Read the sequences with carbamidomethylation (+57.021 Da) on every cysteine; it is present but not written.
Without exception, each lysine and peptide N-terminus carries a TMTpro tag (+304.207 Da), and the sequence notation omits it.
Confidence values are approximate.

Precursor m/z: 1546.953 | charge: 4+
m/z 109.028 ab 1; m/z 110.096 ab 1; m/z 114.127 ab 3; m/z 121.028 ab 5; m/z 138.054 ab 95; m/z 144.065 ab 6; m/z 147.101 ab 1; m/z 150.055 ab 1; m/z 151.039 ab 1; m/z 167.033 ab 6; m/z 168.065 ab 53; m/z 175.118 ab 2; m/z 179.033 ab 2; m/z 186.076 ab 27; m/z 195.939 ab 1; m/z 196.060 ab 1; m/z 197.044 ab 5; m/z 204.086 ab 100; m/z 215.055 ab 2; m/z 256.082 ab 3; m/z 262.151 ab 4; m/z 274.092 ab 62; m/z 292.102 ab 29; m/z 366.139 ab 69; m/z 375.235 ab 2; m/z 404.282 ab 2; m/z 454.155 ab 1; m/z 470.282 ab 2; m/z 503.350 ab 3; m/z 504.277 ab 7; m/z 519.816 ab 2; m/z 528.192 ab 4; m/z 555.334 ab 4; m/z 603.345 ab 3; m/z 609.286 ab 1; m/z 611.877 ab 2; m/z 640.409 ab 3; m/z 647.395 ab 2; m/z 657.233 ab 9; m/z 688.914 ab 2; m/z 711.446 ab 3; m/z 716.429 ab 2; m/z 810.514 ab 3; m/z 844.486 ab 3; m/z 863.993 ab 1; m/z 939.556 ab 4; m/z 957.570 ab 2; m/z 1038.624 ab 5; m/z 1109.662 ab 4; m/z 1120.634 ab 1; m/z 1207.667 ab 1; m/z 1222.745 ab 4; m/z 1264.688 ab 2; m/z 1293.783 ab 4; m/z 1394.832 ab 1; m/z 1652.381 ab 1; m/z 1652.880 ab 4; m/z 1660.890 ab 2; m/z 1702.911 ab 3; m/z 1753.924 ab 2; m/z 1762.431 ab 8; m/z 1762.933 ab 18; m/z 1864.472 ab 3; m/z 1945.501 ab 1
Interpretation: VVHAVEVALATFNAESNGSYLQLVEISR carrying about 2864 Da of N-glycan of unsettled composition [highly likely, 90%]
Interpreted peaks: 204.086: HexNAc; 138.054: HexNAc fragment; 366.139: HexHexNAc; 168.065: HexNAc-2H2O; 186.076: HexNAc-H2O; 1762.933: Y1++ M+1; 1762.431: Y1++; 504.277: y4; 144.065: HexNAc fragment; 1038.624: b7; 555.334: b8++; 262.151: y2; 1222.745: b9; 528.192: Hex2HexNAc; 939.556: b6; 1293.783: b10; 1109.662: b8; 844.486: y7; 640.409: b3; 711.446: b4; 503.350: b2; 603.345: y5; 810.514: b5; 375.235: y3; 716.429: y6; 404.282: b1; 175.118: y1; 470.282: b6++; 1660.890: Y0++; 957.570: y8; 519.816: b7++; 688.914: b11-H2O++; 611.877: b9++; 1264.688: y11; 647.395: b10++; 1120.634: y9; 863.993: b14++; 1394.832: b11; 1207.667: y10

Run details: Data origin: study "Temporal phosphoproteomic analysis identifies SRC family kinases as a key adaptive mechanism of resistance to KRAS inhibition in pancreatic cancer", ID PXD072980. The origin of the sample is Homo sapiens. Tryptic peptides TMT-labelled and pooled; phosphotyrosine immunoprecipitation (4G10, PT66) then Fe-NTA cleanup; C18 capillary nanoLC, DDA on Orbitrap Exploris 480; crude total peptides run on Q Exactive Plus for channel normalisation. Recorded for this sample: strain: SW1990; material: pancreatic cancer cells. The protease used was trypsin. Precursors were fragmented using HCD; instrument: Orbitrap Exploris 480.